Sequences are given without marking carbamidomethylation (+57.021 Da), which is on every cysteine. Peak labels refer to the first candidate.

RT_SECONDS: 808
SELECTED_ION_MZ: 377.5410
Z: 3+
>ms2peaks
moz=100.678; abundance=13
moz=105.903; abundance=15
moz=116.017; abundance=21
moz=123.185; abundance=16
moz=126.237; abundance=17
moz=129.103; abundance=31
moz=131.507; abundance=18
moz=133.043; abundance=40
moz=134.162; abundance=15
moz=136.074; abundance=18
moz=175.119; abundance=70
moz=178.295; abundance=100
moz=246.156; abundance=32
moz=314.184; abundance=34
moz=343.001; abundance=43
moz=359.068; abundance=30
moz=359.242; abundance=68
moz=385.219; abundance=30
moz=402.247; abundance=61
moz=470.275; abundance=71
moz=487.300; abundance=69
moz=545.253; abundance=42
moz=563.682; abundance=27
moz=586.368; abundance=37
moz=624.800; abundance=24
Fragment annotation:
| m/z | ion |
|---|---|
| 470.275 | y4-NH3 |
| 175.119 | y1 |
| 487.300 | y4 |
| 359.242 | y3 |
| 545.253 | b5 |
| 133.043 | imm C(cam) |
| 586.368 | y5 |
| 314.184 | b3 |
| 246.156 | y2 |
| 385.219 | b4 |
Putative peptide: KGQACVQLAR
Confidence in the match: 0.99
Mods: only the fixed ones | Molecular formula: C46H83N17O14S | Mass error: -1.3 ppm | Protein match: 28S rRNA (uridine-N(3))-methyltransferase (SPOUT1, Q5T280)

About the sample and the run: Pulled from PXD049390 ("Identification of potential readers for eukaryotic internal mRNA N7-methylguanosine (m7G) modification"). The biological source of the sample is Homo sapiens. The sample: strain: HepG2; material: cell lysate; extract: biotinylated RNA probe streptavidin pull-down; fraction: gel band 06. The proteins were cleaved with trypsin. Run on Orbitrap Fusion Lumos.